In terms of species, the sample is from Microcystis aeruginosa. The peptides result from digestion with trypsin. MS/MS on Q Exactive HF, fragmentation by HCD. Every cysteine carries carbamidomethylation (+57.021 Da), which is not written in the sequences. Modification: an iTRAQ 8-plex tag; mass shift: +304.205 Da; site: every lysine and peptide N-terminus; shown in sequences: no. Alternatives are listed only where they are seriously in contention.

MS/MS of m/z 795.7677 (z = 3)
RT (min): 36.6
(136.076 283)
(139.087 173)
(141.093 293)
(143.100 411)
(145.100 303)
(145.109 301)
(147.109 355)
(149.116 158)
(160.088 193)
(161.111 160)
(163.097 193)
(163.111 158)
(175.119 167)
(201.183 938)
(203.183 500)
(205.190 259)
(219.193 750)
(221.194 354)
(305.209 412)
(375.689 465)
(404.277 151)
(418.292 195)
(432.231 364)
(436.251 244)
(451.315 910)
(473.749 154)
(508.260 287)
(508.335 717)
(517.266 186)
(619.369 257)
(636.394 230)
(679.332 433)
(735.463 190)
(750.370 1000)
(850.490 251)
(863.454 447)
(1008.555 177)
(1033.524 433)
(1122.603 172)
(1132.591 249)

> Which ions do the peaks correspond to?
451.315 [y1]; 508.335 [y2]; 636.394 [y3]; 735.463 [y4]; 850.490 [y5]; 1008.555 [y7]; 1122.603 [y8]; 436.251 [b1]; 679.332 [b3]; 750.370 [b4]; 863.454 [b5]; 619.369 [y3-NH3]; 1033.524 [b7-H2O]; 1132.591 [b8-H2O]; 305.209 [cleaved tag]

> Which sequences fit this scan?
MQDAITSVINSADVQGK
Certainty: 99%

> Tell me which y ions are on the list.
y1, y2, y3, y4, y5, y7 and y8.

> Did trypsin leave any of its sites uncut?
The peptide contains none.